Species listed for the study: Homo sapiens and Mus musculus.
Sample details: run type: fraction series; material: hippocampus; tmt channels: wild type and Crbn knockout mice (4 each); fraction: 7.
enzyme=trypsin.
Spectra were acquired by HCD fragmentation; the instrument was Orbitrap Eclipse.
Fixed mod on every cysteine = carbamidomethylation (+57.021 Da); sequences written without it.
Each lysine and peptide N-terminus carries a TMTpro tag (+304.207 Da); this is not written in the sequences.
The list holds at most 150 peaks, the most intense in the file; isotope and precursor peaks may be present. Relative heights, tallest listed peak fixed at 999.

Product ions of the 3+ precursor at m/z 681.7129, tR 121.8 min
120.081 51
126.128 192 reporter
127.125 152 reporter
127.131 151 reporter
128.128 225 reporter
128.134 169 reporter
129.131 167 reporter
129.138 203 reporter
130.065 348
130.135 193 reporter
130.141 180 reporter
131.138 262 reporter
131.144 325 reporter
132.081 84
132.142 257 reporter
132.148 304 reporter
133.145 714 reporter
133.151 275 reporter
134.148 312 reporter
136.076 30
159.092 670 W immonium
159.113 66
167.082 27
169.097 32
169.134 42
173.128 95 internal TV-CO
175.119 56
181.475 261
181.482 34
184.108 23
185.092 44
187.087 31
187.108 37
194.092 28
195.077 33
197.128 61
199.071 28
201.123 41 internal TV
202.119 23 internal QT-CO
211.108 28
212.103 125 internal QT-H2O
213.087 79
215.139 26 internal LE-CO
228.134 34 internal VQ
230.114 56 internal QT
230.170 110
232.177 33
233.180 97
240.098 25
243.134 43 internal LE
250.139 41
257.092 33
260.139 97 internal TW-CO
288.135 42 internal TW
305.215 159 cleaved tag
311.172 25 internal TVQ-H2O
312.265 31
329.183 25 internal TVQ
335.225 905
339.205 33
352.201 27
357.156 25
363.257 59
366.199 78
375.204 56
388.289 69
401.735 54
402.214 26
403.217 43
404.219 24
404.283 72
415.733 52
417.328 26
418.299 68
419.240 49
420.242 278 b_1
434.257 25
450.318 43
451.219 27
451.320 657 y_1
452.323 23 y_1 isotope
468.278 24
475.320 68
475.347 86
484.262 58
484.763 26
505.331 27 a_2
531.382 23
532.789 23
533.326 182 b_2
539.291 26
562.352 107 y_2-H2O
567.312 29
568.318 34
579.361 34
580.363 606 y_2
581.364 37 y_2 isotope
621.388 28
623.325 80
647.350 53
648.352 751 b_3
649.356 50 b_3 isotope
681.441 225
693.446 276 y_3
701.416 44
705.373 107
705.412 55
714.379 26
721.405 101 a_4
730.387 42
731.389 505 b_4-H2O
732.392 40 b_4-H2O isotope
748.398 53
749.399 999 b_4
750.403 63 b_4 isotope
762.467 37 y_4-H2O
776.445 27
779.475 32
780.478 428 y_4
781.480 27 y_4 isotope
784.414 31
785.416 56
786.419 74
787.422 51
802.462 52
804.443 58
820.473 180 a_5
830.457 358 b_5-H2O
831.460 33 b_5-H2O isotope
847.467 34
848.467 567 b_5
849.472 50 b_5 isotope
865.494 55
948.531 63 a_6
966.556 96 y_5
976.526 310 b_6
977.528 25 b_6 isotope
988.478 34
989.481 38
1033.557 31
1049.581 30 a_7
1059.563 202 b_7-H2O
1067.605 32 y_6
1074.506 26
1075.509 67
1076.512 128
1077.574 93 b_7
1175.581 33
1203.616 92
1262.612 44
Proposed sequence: DLDTVQTWSLEK
Confidence in the match: 0.99
Other contenders: none
Chemical formula: C79[13C]14H149N17[15N]4O29
Calculated mass: 2042.1181 Da
Mass error: -0.6 ppm
Precursor neutral mass: 2042.117 Da